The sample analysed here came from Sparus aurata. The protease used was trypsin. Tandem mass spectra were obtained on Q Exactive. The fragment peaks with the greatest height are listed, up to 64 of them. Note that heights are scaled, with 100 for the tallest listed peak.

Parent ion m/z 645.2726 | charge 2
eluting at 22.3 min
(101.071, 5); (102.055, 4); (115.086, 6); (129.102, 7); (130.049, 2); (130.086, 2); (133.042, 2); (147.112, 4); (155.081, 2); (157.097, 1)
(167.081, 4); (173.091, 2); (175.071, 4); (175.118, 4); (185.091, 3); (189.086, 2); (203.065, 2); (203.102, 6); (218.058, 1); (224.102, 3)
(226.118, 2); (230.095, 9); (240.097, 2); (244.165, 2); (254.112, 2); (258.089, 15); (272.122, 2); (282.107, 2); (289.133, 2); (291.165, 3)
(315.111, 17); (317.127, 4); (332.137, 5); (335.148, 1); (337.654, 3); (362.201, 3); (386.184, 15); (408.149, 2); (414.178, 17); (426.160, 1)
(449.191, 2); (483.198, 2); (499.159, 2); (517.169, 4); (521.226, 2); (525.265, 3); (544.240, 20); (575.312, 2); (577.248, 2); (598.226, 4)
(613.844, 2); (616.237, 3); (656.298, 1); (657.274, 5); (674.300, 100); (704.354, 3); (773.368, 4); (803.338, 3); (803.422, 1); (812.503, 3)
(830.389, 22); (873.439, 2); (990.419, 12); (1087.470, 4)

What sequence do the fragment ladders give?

The neutral mass is 1288.531 Da for the 2+ precursor at m/z 645.2726.

From the C-terminus, the y series, with water plus one proton (19.018) as its origin:
y1 175.118: +156.100 = R
y2 335.148: +160.030 = C(+57.02)
y3 449.191: +114.043 = N
y4 577.248: +128.057 = Q
y5 674.300: +97.052 = P
y6 773.368: +99.068 = V
y7 830.389: +57.021 = G
y8 990.419: +160.030 = C(+57.02)
y9 1087.470: +97.051 = P
From: last y ion; to: whole peptide (MH+); difference: 202.07 = a gap that could be A + M, or D + S

b series from the N-terminal end, starting value H+ (1.007):
b2 203.065: +202.058 = a gap that could be A + M, or D + S
b 517.169: +314.104 = a stretch that the mass alone does not identify
b 616.237: +99.068 = V

Combined: {202.058}PC(+57.02)GVPQNC(+57.02)R. These steps give only the mass of each gap.

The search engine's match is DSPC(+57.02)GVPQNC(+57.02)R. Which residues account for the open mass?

DS accounts for the 202.058 gap (calc. 202.059).
The whole peptide comes to 1288.529 Da, against 1288.531 measured.

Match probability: 99%
Interpreted peaks:
mz,ion
674.30,y5
830.39,y7
544.24,y9²⁺
414.18,internal-PC(+57.02)GV
315.11,internal-PC(+57.02)G
258.09,internal-PC(+57.02)
990.42,y8
230.10,internal-PC(+57.02)-CO
129.10,internal-GV-CO
101.07,immonium Q
657.27,y5-NH3
167.08,internal-SP-H2O
1087.47,y9
598.23,b6-H2O
175.12,y1
773.37,y6
317.13,internal-C(+57.02)GV
175.07,a2
517.17,b5
185.09,internal-SP
616.24,b6
337.65,y5²⁺
499.16,b5-H2O
577.25,y4
282.11,b3-H2O
449.19,y3
272.12,a3
203.07,b2
133.04,immonium C(cam)
226.12,internal-PQ
157.10,internal-GV
335.15,y2
218.06,internal-C(+57.02)G